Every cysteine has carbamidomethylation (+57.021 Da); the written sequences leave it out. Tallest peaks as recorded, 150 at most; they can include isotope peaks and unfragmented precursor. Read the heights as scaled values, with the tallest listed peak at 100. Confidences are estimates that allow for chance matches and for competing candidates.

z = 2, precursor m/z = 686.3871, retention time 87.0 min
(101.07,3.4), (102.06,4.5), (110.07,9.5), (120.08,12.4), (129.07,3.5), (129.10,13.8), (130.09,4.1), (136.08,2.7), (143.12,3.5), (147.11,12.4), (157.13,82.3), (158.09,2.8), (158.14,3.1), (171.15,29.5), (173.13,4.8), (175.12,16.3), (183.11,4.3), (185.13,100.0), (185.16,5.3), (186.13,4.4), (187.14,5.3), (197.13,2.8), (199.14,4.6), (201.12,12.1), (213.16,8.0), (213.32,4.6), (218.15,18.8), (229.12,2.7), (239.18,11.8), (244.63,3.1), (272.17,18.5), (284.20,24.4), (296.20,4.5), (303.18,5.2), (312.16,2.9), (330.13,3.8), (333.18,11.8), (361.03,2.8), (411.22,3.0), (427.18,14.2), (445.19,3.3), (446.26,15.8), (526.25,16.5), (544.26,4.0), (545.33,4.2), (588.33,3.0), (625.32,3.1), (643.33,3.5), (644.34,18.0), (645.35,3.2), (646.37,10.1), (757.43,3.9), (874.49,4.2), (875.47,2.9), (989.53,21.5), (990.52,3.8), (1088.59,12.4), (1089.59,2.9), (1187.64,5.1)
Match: ALVVDDLTVIDAK (confidence 0.99)
Chemical formula: C61H106N14O21
Calculated monoisotopic mass: 1370.7657 Da
Precursor mass error: -4.4 ppm
Share of listed intensity explained: 67%
Bonds covered: 10 of 12
Precursor neutral mass: 1370.760 Da
Ion assignments:
- 129.10: y1-H2O
- 130.09: y1-NH3
- 147.11: y1
- 157.13: a2
- 158.14: a2 isotope
- 171.15: int VV-CO
- 185.13: b2
- 185.16: int LV-CO
- 186.13: b2 isotope
- 199.14: int VV
- 201.12: y2-NH3
- 213.16: int LV
- 218.15: y2
- 229.12: int DL
- 284.20: b3
- 330.13: int VDD
- 333.18: y3
- 445.19: int DDLT
- 446.26: y4
- 545.33: y5
- 646.37: y6
- 874.49: y8
- 989.53: y9
- 1088.59: y10
- 1089.59: y10 isotope
- 1187.64: y11

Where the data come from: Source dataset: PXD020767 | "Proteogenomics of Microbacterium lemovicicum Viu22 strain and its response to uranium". The sample originates from Microbacterium sp. LEw-1055. Sample details: strain: Viu22. The protease here was trypsin. Tandem mass spectra were obtained on Q Exactive HF.